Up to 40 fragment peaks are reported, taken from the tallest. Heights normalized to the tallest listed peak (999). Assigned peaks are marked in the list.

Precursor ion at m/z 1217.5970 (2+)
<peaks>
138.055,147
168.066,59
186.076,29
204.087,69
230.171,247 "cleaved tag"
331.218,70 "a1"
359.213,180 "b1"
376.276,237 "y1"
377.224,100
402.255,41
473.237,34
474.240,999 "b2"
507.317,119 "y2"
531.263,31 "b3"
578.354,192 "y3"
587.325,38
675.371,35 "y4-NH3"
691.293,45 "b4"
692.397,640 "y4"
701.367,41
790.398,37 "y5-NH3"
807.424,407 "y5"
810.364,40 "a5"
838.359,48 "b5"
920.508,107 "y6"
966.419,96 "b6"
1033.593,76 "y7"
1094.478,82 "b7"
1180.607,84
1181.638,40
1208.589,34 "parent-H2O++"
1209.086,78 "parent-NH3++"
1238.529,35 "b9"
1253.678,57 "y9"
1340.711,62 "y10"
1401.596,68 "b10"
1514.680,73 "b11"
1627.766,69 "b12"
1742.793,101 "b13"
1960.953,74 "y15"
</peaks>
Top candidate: [+229.1629]-EN[+0.9840]GC[+57.0215]FQQSGYLLN[+0.9840]NAMK[+229.1629], firm
Chemical formula: C99[13C]8H166N24[15N]2O34S2
Precursor mass error: +3.5 ppm
Share of listed intensity explained: 86%
Bonds covered: 16 of 16
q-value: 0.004
Source protein: Pregnancy zone protein (Pzp, Q61838)
Precursor neutral mass: 2433.179 Da

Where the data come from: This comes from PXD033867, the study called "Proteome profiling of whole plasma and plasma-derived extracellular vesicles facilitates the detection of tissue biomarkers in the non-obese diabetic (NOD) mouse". Derived from Mus musculus. Conditions of this sample: strain: NOD; fraction: HiRIEF fraction 02. The digesting enzyme was trypsin. MS2 spectra: HCD, acquired on Q Exactive HF.